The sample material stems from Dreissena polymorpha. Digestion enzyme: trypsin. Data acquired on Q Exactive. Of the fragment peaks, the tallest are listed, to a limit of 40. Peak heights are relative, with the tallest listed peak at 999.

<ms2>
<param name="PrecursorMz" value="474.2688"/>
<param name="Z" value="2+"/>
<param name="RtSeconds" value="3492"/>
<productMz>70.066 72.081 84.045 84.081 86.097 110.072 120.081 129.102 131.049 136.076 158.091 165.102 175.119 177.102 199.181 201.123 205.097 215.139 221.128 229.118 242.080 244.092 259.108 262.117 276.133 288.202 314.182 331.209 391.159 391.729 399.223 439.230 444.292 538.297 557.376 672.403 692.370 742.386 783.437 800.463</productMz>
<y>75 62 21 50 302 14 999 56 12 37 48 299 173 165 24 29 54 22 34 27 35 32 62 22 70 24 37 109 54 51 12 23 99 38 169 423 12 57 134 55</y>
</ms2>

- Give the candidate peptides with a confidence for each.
  FQDLLGVR
Assignment confidence: 0.99
Not ruled out: none close

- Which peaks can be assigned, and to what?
  72.081 (Imm-V); 84.045 (Imm-Q-NH3); 86.097 (Imm-L/I); 120.081 (Imm-F); 158.091 (y1-NH3); 175.119 (y1); 201.123 (int. DL-CO); 229.118 (int. DL); 244.092 (int. QD); 259.108 (b2-NH3); 276.133 (b2); 314.182 (y3-NH3); 331.209 (y3); 391.159 (b3); 391.729 (y7-H2O^2+); 399.223 (int. DLLG); 444.292 (y4); 557.376 (y5); 672.403 (y6); 783.437 (y7-NH3); 800.463 (y7)

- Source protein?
  Uncharacterized protein (DPMN_102110, A0A9D4LJX8), residues 506 to 513.